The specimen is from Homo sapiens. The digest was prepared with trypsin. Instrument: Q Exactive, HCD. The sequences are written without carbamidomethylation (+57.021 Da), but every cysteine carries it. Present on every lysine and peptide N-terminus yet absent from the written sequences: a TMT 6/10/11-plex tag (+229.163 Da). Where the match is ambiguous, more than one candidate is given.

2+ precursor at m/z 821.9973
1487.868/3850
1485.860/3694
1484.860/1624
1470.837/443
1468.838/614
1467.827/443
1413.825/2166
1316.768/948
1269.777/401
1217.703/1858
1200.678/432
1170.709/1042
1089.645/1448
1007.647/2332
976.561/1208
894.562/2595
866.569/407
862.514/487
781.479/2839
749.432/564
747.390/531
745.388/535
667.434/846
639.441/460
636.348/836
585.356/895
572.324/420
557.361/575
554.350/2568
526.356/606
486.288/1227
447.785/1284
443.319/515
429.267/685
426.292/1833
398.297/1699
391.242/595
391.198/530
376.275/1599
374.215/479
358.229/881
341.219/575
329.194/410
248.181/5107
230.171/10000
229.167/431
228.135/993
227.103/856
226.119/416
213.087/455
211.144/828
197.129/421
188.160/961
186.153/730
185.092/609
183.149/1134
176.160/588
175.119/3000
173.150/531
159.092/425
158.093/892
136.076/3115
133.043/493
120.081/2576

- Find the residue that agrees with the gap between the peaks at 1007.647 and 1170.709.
  They sit 163.062 apart, and that matches tyrosine (Y) (residue mass 163.063).

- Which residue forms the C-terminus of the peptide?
  Arginine (R).

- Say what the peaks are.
  whole tag at 230.171 | immonium Y at 136.076 | y1 at 175.119 | b5 at 781.479 | b6 at 894.562 | b3 at 554.350 | b7 at 1007.647 | y10 at 1217.703 | b2 at 426.292 | a2 at 398.297 | y9 at 1089.645 | y8 at 976.561 | b8 at 1170.709 | y11 at 1316.768 | y1-NH3 at 158.093 | b4 at 667.434 | y5 at 636.348 | a3 at 526.356 | VQL internal at 341.219 | y6 at 749.432 | YVQ internal at 391.198 | y7 at 862.514 | y3 at 374.215 | a4 at 639.441 | y10-NH3 at 1200.678 | a6 at 866.569 | b9 at 1269.777

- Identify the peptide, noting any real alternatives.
  * PVQLNLLYVQAR, 99%

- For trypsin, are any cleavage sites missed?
  Missed cleavages: none.

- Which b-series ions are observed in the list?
  b2, b3, b4, b5, b6, b7, b8 and b9.